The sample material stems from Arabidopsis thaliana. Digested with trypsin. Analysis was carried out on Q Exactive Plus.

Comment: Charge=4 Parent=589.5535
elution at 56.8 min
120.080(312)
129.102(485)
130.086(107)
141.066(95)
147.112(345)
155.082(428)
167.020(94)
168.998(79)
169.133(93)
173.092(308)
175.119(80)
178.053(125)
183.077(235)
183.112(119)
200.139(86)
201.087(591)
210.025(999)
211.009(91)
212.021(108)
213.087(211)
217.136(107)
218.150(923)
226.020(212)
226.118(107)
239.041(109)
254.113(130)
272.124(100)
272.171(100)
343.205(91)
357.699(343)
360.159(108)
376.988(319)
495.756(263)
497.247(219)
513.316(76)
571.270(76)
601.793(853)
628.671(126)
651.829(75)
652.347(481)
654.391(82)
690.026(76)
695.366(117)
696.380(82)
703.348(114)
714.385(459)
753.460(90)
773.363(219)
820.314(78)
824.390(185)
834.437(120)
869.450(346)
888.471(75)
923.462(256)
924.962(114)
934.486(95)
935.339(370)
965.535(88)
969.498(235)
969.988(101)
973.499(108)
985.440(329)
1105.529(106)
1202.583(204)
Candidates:
#1 EAAEAVDRVIVPDFEPRQDAK - firm
PTMs: none
Matched intensity: 57%
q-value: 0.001
Neutral mass: 2354.185 Da
Order not shown by the fragments: E1-A2, D7-V11, F14-E15, P16-D19
Fragment annotation:
120.080  F immonium
129.102  y(1)-H2O
130.086  y(1)-NH3
147.112  y(1)
173.092  a(2)
183.077  b(2)-H2O
200.139  y(2)-H2O
201.087  b(2)
213.087  int PD
218.150  y(2)
254.113  b(3)-H2O
272.124  b(3)
357.699  y(6)++
495.756  y(8)++
497.247  int PRQD
571.270  b(6)
601.793  y(10)++
628.671  y(16)+++
652.347  y(17)+++
695.366  y(18)+++
696.380  y(6)-H2O
714.385  y(6)
824.390  b(8)-H2O
923.462  b(9)-H2O
969.498  y(17)-NH3++
1105.529  y(9)
1202.583  y(10)